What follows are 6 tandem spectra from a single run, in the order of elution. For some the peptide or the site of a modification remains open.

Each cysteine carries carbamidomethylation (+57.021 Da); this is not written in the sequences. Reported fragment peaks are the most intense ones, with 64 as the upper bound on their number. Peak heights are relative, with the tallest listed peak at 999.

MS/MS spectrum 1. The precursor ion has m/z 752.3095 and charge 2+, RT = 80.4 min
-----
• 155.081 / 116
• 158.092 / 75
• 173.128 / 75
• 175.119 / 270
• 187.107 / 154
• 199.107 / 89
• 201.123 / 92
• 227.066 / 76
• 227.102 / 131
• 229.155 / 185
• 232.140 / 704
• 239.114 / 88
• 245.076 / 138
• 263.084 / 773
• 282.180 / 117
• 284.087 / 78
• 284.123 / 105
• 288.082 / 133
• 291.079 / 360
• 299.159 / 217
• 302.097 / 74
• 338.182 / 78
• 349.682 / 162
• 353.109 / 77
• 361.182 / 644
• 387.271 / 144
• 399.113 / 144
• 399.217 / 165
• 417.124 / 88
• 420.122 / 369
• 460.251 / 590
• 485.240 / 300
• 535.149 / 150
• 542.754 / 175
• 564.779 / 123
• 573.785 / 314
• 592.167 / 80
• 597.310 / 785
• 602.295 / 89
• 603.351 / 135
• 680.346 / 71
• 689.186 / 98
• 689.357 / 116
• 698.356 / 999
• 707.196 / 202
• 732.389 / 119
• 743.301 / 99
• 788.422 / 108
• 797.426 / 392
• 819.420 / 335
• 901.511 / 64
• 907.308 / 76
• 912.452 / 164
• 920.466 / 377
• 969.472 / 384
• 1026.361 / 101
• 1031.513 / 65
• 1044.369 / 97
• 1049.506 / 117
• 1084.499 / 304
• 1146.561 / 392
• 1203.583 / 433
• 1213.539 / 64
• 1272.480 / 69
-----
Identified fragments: no ion series assigned
Best candidate: none found
Seems to contain ions of: VSLGPETSETDVLR, charge 2, m/z 751.89; its peaks: y1 175.12, b2 187.11, y3 387.27, y6 732.39, y7 819.42, y8 920.47, y9 1049.51, y10 1146.56, y11 1203.58

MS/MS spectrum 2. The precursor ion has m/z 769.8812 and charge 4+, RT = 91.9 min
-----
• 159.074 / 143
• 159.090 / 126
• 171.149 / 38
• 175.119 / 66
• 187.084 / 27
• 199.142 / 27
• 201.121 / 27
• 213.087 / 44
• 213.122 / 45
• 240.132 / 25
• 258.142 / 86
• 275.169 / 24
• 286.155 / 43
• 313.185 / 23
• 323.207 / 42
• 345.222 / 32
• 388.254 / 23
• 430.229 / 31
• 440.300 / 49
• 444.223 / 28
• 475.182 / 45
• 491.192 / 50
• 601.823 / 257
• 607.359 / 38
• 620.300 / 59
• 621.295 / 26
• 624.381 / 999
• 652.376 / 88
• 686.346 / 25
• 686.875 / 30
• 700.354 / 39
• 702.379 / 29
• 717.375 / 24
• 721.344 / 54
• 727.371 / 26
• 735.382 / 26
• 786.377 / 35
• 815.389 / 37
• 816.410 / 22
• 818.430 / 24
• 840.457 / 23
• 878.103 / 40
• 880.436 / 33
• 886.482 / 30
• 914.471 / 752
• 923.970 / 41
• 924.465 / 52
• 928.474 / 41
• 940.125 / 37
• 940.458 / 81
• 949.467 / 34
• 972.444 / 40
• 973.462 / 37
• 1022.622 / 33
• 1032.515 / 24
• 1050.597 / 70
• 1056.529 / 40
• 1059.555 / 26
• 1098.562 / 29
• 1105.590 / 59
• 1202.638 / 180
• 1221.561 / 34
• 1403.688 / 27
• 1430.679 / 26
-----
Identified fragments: no ion series assigned
Best candidate: unknown
Seems to contain ions of: GLIRPDFDPPALAR, charge 2, m/z 769.43; its peaks: y1 175.12, b4 440.30, y6 624.38, b6 652.38, y8 886.48, b8 914.47, y10 1098.56

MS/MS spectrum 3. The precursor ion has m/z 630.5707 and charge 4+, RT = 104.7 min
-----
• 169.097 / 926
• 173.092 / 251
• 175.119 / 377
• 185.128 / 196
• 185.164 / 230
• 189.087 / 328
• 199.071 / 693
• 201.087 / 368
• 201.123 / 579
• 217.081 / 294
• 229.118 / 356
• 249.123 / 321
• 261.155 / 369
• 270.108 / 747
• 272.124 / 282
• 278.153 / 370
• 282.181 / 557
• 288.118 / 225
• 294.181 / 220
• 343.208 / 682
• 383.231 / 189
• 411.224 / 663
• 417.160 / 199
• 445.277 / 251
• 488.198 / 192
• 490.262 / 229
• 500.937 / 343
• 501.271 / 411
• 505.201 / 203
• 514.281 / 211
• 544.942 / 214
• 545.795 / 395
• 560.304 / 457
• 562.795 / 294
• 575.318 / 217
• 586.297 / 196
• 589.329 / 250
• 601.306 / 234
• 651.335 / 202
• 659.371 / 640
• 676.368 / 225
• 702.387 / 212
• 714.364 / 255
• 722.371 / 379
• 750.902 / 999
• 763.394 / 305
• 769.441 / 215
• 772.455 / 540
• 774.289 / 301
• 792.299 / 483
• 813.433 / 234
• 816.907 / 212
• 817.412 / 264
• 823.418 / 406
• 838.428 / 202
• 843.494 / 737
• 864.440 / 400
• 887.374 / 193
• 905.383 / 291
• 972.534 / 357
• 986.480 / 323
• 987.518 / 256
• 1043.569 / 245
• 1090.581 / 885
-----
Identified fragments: no ion series assigned
Best candidate: unassigned
Seems to contain ions of: DTAEALVDALGGK, charge 2, m/z 630.33; its peaks: b2 217.08, y3 261.16, b3 288.12, b4 417.16, y5 445.28, b5 488.20, y6 560.30, y7 659.37, y8 772.46, y9 843.49, y10 972.53, y11 1043.57

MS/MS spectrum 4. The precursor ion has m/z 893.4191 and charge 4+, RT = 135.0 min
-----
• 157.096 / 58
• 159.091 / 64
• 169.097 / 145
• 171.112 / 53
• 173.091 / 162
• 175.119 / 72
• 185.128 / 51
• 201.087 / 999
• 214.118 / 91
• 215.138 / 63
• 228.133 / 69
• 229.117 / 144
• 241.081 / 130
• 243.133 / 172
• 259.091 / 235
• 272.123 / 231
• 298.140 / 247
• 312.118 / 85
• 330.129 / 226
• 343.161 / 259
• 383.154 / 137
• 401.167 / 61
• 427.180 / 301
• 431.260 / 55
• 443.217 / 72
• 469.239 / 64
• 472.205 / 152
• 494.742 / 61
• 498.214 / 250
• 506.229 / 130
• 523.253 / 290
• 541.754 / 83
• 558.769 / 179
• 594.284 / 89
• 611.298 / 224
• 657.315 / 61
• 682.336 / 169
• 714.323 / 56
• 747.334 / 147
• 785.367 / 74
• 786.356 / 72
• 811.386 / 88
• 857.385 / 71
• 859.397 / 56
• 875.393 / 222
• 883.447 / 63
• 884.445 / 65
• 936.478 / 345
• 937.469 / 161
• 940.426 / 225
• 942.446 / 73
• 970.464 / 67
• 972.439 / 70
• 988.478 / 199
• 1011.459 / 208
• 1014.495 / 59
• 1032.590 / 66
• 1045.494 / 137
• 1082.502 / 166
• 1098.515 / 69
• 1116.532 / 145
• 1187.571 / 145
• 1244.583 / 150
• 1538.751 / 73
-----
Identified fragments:
201.09 → y2-H2O
214.12 → internal AAA
228.13 → internal AGV
272.12 → y3-H2O
298.14 → internal EAP
312.12 → internal EEA-H2O
330.13 → internal EEA
343.16 → y4-H2O
401.17 → internal AEEA
427.18 → internal EEAP
443.22 → internal LEEA
747.33 → b8
857.39 → b9-H2O
875.39 → b9
970.46 → b10-H2O
988.48 → b10
1045.49 → b11
1098.52 → b12-H2O
1116.53 → b12
1187.57 → b13
1244.58 → b14
Best candidate: AALDGM(ox)TAQLGAAGVDLGELEEAPAEEALAEEAAAEA
Assignment confidence: 60%
Next best: -

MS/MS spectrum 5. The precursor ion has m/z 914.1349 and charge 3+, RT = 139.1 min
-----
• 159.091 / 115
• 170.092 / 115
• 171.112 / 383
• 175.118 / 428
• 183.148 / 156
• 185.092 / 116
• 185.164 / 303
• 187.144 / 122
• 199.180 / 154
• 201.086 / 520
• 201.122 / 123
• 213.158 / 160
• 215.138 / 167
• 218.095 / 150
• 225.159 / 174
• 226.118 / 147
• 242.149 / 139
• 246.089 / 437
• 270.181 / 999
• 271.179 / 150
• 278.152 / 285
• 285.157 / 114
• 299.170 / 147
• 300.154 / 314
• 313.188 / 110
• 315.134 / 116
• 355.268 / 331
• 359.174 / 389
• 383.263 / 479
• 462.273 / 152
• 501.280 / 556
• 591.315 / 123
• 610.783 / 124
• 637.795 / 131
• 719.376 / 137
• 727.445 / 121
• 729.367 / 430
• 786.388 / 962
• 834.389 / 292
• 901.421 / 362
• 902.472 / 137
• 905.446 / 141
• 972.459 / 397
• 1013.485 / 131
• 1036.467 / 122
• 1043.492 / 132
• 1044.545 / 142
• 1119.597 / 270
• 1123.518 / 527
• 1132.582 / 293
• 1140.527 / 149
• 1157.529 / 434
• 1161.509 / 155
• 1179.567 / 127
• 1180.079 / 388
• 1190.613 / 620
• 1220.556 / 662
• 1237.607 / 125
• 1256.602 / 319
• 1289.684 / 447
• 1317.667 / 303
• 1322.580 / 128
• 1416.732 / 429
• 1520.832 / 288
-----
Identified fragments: no ion series assigned
Best candidate: no peptide assigned

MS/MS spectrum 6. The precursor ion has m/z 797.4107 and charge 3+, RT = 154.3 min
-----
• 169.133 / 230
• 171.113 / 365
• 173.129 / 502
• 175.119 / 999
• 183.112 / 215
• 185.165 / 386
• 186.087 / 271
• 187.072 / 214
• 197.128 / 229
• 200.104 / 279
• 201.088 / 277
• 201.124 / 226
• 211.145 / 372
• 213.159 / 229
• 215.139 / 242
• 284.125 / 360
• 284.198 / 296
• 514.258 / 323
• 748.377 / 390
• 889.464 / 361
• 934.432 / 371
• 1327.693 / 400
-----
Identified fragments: no ion series assigned
Best candidate: no reliable match

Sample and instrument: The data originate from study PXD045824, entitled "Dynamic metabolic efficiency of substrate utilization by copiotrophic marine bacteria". The study covers Alteromonas macleodii and Ruegeria pomeroyi DSS-3. Conditions of this sample: strain: DSS-3; material: cells; medium: acetate. The proteins underwent trypsin digestion. For these measurements the instrument was Orbitrap Fusion.